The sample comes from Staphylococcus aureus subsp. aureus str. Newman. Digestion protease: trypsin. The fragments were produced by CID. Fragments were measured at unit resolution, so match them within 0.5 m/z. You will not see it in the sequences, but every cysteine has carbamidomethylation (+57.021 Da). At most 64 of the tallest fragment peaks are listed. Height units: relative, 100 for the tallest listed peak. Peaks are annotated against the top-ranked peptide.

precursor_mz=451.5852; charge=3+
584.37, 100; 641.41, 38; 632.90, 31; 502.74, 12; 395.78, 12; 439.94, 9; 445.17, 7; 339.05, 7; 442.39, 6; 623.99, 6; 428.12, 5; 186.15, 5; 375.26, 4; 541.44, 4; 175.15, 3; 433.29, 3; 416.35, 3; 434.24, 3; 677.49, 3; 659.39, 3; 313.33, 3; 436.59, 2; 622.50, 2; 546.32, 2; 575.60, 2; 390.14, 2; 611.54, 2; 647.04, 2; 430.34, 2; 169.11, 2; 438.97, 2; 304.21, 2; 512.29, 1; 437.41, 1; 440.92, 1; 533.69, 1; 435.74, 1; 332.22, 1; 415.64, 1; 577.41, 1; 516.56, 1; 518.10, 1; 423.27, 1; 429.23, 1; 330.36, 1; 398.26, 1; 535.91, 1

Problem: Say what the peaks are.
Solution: 313.33: y(3) +GTK(+8.01), 541.44: y(5) +LD, 677.49: y(6) +K(+8.01), 395.78: y(7)²⁺ +L, 502.74: y(9)²⁺ +DV, 584.37: y(10)²⁺ +Y, 641.41: y(11)²⁺ +N, 186.15: b(2) +AN, 546.32: b(5)-NH3

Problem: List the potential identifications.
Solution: ANYDVLK(+8.01)LDGTK(+8.01), probability 99%

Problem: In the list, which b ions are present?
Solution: b2.

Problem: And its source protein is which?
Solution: Large ribosomal subunit protein uL4 (rplD, A6QJ91), residues 2 to 13.